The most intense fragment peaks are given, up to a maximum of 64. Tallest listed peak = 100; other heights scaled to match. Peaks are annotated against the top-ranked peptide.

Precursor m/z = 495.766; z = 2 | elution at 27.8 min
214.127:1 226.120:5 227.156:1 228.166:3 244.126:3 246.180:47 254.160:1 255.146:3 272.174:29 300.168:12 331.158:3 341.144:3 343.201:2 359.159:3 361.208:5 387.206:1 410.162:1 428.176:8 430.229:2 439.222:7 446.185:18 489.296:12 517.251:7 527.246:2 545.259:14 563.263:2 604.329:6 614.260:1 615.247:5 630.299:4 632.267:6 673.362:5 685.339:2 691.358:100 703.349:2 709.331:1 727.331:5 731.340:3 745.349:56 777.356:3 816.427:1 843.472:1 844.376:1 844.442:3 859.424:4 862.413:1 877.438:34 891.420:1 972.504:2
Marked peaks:
y2	246.180
y3	361.208
y4	489.296
y5	604.329
y6	691.358
y7	877.438
y7(2+)	439.222
b2	300.168
b3	387.206
b6	745.349
y3-18	343.201
y7-18	859.424
b6-18	727.331
a2	272.174
int DK	244.126
int SDK	331.158
int SDKD	446.185
Proposed sequence: LWSDKDVK (confidence 99%)
Monoisotopic mass: 989.5182 Da
Matched intensity: 77%
Bond coverage: 6 of 7
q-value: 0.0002
Measured neutral mass: 989.517 Da

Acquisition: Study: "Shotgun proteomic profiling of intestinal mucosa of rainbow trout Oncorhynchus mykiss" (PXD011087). Source species: Oncorhynchus mykiss. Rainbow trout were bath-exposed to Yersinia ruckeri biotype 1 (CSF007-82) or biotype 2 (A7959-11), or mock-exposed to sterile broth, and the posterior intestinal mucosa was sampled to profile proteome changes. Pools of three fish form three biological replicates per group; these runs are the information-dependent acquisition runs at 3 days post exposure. Sample conditions: material: posterior intestinal mucosa; treatment: Yersinia ruckeri biotype 1 (CSF007-82) bath exposure; time: 3 days post exposure; extract: FASP tryptic digest. Enzyme used for proteolysis: trypsin. For these measurements the instrument was TripleTOF 5600.